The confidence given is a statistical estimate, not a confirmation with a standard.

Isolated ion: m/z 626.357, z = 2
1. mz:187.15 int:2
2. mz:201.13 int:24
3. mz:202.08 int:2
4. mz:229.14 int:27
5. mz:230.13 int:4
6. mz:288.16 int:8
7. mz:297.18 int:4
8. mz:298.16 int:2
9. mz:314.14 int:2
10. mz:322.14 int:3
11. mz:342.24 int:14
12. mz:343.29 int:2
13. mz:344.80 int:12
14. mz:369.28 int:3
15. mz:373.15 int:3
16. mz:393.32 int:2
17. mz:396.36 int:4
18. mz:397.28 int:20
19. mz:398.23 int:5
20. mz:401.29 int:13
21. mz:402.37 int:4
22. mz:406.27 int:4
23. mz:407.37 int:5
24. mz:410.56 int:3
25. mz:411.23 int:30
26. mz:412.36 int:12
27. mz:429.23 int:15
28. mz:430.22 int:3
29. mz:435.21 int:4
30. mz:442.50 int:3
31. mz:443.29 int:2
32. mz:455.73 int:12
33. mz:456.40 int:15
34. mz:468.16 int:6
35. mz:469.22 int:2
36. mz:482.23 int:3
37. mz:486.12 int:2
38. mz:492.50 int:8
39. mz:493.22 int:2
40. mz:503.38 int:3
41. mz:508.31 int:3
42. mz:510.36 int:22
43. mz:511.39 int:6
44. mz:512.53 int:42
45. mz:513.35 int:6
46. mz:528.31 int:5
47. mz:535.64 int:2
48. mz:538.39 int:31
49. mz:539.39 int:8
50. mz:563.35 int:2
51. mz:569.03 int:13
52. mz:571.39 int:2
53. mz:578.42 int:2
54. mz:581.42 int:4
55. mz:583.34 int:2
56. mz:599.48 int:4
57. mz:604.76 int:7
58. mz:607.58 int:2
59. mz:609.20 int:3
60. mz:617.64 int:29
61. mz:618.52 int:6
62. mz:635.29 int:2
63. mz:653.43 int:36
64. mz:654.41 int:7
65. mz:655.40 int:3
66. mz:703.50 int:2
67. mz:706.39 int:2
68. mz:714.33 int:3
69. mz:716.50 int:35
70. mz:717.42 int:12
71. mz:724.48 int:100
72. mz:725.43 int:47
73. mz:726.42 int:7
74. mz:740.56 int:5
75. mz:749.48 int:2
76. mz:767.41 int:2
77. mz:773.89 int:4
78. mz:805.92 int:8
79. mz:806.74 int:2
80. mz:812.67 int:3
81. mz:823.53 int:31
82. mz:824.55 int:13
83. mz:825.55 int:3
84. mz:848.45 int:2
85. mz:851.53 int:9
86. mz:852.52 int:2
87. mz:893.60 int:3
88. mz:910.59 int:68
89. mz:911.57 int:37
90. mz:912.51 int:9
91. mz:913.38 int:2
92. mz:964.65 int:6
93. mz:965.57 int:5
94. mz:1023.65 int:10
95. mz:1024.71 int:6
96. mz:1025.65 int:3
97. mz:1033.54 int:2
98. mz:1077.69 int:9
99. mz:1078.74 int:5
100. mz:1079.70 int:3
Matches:
- N[Deamidated]LLSVADHLLR - secure, 99%
Mods: deamidation on N1 | Formula: C55H94N16O17 | Calculated monoisotopic mass: 1250.6983 Da | Explained intensity: 70% | Bonds covered: 10 of 10 | Neutral mass: 1250.699 Da
Assigned peaks: y6 (724.48), y8 (910.59), y6 isotope (725.43), y9^2 (512.53), y8 isotope (911.57), y5 (653.43), y7 (823.53), y4 (538.39), b4-H2O (411.23), precursor-H2O^2 (617.64), b2 (229.14), a2 (201.13), b5-H2O (510.36), b4 (429.23), b3 (342.24), y7 isotope (824.55), y10^2 (569.03), y3 (401.29), y8^2 (455.73), y9 (1023.65), b10 (1077.69), b8 (851.53), y2 (288.16), y4 isotope (539.39), y5 isotope (654.41), y9 isotope (1024.71), b9 (964.65), b5 (528.31), b10 isotope (1078.74), b6 (599.48), y3 isotope (402.37), b6-H2O (581.42), b4 isotope (430.22), y8-NH3 (893.60), b7 (714.33), b8 isotope (852.52), y6-H2O (706.39)

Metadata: The sample under study is from Cutibacterium granulosum DSM 20700. Proteolytic enzyme: trypsin. Recorded with CID fragmentation (instrument: Orbitrap Fusion Lumos). Fragment m/z values are accurate only to about 0.5.